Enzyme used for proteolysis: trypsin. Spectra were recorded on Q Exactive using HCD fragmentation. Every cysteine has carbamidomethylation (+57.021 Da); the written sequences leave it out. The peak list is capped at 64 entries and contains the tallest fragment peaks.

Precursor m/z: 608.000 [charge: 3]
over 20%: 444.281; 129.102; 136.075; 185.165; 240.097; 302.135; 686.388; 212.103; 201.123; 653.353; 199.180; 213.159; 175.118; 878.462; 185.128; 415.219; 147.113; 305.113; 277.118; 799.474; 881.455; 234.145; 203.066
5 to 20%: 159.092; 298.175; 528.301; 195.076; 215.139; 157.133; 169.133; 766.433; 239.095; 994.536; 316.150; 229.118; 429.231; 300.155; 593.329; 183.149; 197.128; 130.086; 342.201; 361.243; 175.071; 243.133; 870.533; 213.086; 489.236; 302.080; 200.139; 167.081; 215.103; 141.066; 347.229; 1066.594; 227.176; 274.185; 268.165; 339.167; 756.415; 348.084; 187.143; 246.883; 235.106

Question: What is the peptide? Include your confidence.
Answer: SDVLLGTAALDIYETLK
P(correct): 99%

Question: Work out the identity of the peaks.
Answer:
- 129.102: y1-H2O
- 136.075: imm Y
- 302.135: b3
- 653.353: y5
- 415.219: b4
- 147.113: y1
- 881.455: y7
- 203.066: b2
- 528.301: b5
- 766.433: y6
- 994.536: y8
- 300.155: internal-ALD
- 130.086: y1-NH3
- 342.201: internal-LDI
- 361.243: y3
- 175.071: a2

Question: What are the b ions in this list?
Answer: b2, b3, b4 and b5.

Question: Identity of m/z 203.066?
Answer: The signal at m/z 203.066 is annotated b2: the first 2 residues (SD), charge 1+.

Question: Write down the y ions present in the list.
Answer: y1, y3, y5, y6, y7 and y8.

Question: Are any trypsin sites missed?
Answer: No missed sites.